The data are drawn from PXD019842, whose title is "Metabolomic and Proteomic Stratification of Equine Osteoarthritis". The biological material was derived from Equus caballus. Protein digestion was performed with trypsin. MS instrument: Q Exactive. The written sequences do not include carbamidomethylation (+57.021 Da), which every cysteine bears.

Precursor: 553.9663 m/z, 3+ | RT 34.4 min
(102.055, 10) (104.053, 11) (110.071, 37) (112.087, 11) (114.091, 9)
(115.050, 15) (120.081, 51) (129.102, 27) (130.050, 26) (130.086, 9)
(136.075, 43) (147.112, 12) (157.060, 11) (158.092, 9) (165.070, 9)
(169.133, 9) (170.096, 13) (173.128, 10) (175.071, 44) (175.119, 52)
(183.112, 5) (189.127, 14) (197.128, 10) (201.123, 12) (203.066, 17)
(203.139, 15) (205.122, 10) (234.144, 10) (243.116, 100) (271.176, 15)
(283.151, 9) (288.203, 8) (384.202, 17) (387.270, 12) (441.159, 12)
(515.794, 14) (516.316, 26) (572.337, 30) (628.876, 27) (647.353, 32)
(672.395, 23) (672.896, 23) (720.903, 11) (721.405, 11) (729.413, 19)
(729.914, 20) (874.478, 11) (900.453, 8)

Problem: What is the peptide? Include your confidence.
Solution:
* DSNSLIRNIMEVLR	0.99

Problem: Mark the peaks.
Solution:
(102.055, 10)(imm. E) (104.053, 11)(imm. M) (110.071, 37)(unassigned) (112.087, 11)(imm. R-NH3) (114.091, 9)(unassigned)
(115.050, 15)(unassigned) (120.081, 51)(unassigned) (129.102, 27)(unassigned) (130.050, 26)(unassigned) (130.086, 9)(unassigned)
(136.075, 43)(unassigned) (147.112, 12)(unassigned) (157.060, 11)(unassigned) (158.092, 9)(y1-NH3) (165.070, 9)(unassigned)
(169.133, 9)(unassigned) (170.096, 13)(unassigned) (173.128, 10)(unassigned) (175.071, 44)(a2) (175.119, 52)(y1)
(183.112, 5)(unassigned) (189.127, 14)(unassigned) (197.128, 10)(unassigned) (201.123, 12)(unassigned) (203.066, 17)(b2)
(203.139, 15)(unassigned) (205.122, 10)(unassigned) (234.144, 10)(unassigned) (243.116, 100)(unassigned) (271.176, 15)(y2-NH3)
(283.151, 9)(unassigned) (288.203, 8)(y2) (384.202, 17)(unassigned) (387.270, 12)(y3) (441.159, 12)(unassigned)
(515.794, 14)(y8 2+) (516.316, 26)(y4) (572.337, 30)(y9 2+) (628.876, 27)(y10 2+) (647.353, 32)(y5)
(672.395, 23)(y11 2+) (672.896, 23)(y11 2+ 13C) (720.903, 11)(y12-NH3 2+) (721.405, 11)(y12-NH3 2+ 13C) (729.413, 19)(y12 2+)
(729.914, 20)(y12 2+ 13C) (874.478, 11)(y7) (900.453, 8)(b8)

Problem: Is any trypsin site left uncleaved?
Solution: Yes, 1; the enzyme did not cut after R7.

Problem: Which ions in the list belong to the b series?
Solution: b2 and b8.

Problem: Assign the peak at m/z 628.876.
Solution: m/z 628.876 is due to y10 2+, that is, the last 10 residues (LIRNIMEVLR), charge 2+.